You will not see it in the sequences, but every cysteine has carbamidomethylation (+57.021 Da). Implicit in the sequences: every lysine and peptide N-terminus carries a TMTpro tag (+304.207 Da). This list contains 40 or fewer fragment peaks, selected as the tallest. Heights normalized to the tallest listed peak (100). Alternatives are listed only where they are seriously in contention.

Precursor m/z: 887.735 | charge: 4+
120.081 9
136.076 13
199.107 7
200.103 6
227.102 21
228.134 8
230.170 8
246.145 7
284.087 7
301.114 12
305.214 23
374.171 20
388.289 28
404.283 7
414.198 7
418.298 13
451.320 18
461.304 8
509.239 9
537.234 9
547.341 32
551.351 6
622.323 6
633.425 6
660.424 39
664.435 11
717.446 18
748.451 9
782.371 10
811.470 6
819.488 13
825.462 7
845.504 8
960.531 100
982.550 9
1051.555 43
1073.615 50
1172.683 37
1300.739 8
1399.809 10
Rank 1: LEIGQDLVQVSVAQYADTVKPEFYLN
Conf.: 90%
Modified residues: only the fixed ones; Formula: C150[13C]14H257N33[15N]4O49; Explained intensity: 72%; Bonds covered: 12 of 25; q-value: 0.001; Source protein: Collagen alpha-3(VI) chain (Col6a3, E9PWQ3); Species: Mus musculus; Observed mass: 3546.911 Da
Peaks accounted for:
| m/z | ion |
|---|---|
| 120.081 | imm(F) |
| 136.076 | imm(Y) |
| 199.107 | internal PE-CO |
| 200.103 | internal AQ |
| 227.102 | internal PE |
| 228.134 | y2-H2O |
| 246.145 | y2 |
| 301.114 | internal GQD |
| 305.214 | tag ion |
| 374.171 | internal PEF |
| 414.198 | internal IGQD |
| 418.298 | b1 |
| 537.234 | internal PEFY |
| 547.341 | b2 |
| 633.425 | internal TVK |
| 660.424 | b3 |
| 717.446 | b4 |
| 748.451 | internal DTVK |
| 782.371 | y6 |
| 845.504 | b5 |
| 960.531 | b6 |
| 1073.615 | b7 |
| 1172.683 | b8 |
| 1300.739 | b9 |
| 1399.809 | b10 |

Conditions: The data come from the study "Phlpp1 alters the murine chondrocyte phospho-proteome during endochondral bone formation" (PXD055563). The sample was sourced from Mus musculus. Experimental condition: material: chondrocytes; extract: total protein (unenriched); fraction: 07. For digestion, trypsin was used. Measurements were performed with Orbitrap Fusion Lumos as the instrument.